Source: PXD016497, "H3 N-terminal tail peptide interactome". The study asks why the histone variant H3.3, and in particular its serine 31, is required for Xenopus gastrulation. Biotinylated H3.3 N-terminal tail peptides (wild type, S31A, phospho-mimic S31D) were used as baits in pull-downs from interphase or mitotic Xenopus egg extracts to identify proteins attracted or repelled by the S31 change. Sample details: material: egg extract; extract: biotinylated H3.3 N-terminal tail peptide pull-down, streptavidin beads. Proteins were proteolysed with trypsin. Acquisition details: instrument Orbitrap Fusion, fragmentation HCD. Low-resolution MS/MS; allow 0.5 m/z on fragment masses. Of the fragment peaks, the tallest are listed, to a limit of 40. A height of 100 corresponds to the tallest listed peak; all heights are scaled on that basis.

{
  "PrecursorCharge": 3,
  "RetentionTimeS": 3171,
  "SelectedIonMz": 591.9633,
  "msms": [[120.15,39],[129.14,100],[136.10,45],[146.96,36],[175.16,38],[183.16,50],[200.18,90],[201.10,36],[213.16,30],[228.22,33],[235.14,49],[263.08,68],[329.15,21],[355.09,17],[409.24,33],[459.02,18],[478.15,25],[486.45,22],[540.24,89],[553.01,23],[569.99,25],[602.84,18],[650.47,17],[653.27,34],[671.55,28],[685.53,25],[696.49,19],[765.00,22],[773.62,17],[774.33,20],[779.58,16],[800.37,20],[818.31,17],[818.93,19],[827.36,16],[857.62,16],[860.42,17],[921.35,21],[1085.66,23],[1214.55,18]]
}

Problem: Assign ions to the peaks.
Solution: {"y1": 175.16, "y3": 409.24, "y4": 540.24, "y5": 653.27, "y8^2+": 486.45, "y9": 1085.66, "y10": 1214.55, "y13^2+": 774.33, "b8": 860.42, "a2": 200.18, "b2 or y2-H2O": 228.22, "b13^2+ or y13-H2O^2+": 765.00, "y6 or b14^2+": 800.37, "imm. F": 120.15, "imm. Y": 136.10}

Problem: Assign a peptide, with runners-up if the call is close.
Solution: {"NLGFKENGNFIMYAR": 0.99}